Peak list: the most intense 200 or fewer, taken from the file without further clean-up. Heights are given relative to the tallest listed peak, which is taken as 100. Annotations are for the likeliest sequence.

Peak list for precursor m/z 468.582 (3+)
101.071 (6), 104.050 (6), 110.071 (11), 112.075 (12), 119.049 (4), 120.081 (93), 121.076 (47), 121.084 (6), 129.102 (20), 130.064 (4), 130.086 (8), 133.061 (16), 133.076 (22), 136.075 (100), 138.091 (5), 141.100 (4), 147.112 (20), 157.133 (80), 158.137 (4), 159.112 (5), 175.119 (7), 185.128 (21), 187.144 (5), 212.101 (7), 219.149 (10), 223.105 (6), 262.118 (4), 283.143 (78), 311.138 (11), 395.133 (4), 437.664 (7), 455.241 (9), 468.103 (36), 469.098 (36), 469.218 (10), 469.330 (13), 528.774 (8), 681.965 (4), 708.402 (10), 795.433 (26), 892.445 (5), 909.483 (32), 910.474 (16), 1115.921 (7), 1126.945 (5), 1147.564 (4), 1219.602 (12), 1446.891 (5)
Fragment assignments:
- y1 +K, 147.112
- y6, 708.402
- y7 +S, 795.433
- y8 +N, 909.483
- y8++, 455.241
- y9++ +F, 528.774
- y10 +Y, 1219.602
- b2 +AI, 185.128
- y1-H2O, 129.102
- y1-NH3, 130.086
- y8-NH3, 892.445
- a2, 157.133
- internal FN, 262.118
- internal YF-CO, 283.143
- internal YF, 311.138
- Imm-F, 120.081
- Imm-Y, 136.075
- Imm-F M+1, 121.084
- a2 M+1, 158.137
First choice: AIYFNSGK(+57.02)ATFK
Match confidence: moderate
Measured neutral mass: 1402.724 Da

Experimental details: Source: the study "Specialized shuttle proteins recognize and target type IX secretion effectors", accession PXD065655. Sample source (organism): Flavobacterium johnsoniae. Experimental condition: strain: CJ1827 (streptomycin-resistant derivative of ATCC 17061); material: cell lysate; medium: Casitone Yeast Extract (CYE); extract: anti-GFP co-immunoprecipitation after DSSO cross-linking. Peptides were generated by digestion with trypsin. Acquisition was done on Q Exactive Plus. Multiply charged fragments may be listed at their singly charged m/z, since the data were charge-deconvoluted.